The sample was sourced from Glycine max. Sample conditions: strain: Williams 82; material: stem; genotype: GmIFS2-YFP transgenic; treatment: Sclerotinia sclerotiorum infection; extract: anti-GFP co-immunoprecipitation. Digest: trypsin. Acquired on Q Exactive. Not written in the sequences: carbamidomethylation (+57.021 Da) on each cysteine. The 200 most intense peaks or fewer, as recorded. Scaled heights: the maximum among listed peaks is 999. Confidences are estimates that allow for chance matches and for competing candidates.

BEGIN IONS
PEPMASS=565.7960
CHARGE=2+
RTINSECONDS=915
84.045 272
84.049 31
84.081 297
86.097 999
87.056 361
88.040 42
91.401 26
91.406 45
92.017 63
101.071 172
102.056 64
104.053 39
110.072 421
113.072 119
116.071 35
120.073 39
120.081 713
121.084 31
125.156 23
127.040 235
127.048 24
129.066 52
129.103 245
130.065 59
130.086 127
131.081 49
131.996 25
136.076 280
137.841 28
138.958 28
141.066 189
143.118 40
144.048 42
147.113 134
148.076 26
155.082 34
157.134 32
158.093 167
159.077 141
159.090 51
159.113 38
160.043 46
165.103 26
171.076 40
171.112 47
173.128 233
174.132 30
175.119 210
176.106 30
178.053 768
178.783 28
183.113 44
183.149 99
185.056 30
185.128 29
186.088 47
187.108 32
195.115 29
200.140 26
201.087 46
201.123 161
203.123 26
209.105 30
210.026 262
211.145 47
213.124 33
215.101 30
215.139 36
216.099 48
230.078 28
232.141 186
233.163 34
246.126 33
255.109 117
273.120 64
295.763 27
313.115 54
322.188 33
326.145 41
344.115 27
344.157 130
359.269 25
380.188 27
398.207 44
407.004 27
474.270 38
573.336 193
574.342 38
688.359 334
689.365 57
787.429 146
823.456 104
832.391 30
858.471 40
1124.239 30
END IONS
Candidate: GTNAVDVLEGR [99%]
Mods: none
Calculated mass: 1129.5728 Da
Mass error: +4.2 ppm
Bond coverage: 8 of 10
Order not shown by the fragments: G1-T2, L8-E9
Labelled peaks: y1 (175.119), y2 (232.141), y4 (474.270), y5 (573.336), y6 (688.359), y7 (787.429), y8 (858.471), b2 (159.077), b3 (273.120), b4 (344.157), y1-NH3 (158.093), b2-H2O (141.066), b3-H2O (255.109), b4-H2O (326.145), a2 (131.081), imm(E-H2O) (84.045), imm(L/I) (86.097), imm(N) (87.056), imm(D) (88.040), imm(E) (102.056), y5 isotope (574.342), y6 isotope (689.365)